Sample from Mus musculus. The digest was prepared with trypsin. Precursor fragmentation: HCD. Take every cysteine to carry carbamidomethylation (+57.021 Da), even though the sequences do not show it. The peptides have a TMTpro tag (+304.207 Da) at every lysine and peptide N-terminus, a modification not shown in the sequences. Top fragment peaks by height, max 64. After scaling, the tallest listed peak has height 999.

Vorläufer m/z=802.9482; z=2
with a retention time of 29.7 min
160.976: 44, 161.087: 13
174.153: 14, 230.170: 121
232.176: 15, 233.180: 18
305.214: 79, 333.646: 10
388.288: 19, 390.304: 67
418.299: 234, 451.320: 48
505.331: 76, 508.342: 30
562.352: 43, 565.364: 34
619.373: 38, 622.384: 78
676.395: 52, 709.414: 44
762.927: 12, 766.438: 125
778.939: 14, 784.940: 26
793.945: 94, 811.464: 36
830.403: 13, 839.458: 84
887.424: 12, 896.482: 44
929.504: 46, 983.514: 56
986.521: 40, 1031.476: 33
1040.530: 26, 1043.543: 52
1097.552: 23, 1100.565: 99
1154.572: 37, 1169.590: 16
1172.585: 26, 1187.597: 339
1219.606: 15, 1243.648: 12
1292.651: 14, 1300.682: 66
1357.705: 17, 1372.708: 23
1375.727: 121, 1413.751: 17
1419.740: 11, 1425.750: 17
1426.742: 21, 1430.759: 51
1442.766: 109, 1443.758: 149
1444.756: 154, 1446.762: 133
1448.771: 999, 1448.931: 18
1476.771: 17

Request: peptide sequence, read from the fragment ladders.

Charge 2+ and m/z 802.9482 put the neutral mass of the precursor at 1603.882 Da.

y-ion ladder, read starting at the C-terminus, from H2O plus a proton (19.018):
y1 451.320: +432.302 = K(+304.21)
y2 508.342: +57.022 = G
y3 565.364: +57.022 = G
y4 622.384: +57.020 = G
y5 709.414: +87.030 = S
y6 766.438: +57.024 = G
y7 929.504: +163.066 = Y
y8 986.521: +57.017 = G
y9 1043.543: +57.022 = G
y10 1100.565: +57.022 = G
y11 1187.597: +87.032 = S
MH+ exceeds the last y ion by 417.29, corresponding to L/I with the terminal +304.21

b ions: N-terminus first, starting mass one proton (1.007):
b1 418.299: +417.292 = L/I with the terminal +304.21
b2 505.331: +87.032 = S
b3 562.352: +57.021 = G
b4 619.373: +57.021 = G
b5 676.395: +57.022 = G
b6 839.458: +163.063 = Y
b7 896.482: +57.024 = G
b8 983.514: +87.032 = S
b9 1040.530: +57.016 = G
b10 1097.552: +57.022 = G
b11 1154.572: +57.020 = G
From the final b ion to the whole peptide (MH+ minus water): 432.31 = K(+304.21)

Peptide matched to the spectrum: ISGGGYGSGGGK, computed mass 1603.882 Da. Caveat: nothing in these steps tells L from I.

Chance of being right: 0.99
Assignments: 305.214 = tag ion, 390.304 = a1, 418.299 = b1, 451.320 = y1, 505.331 = b2, 508.342 = y2, 562.352 = b3, 565.364 = y3, 619.373 = b4, 622.384 = y4, 676.395 = b5, 709.414 = y5, 766.438 = y6, 793.945 = precursor-H2O 2+, 811.464 = a6, 839.458 = b6, 896.482 = b7, 929.504 = y7, 983.514 = b8, 986.521 = y8, 1040.530 = b9, 1043.543 = y9, 1097.552 = b10, 1100.565 = y10, 1154.572 = b11, 1169.590 = y11-H2O, 1187.597 = y11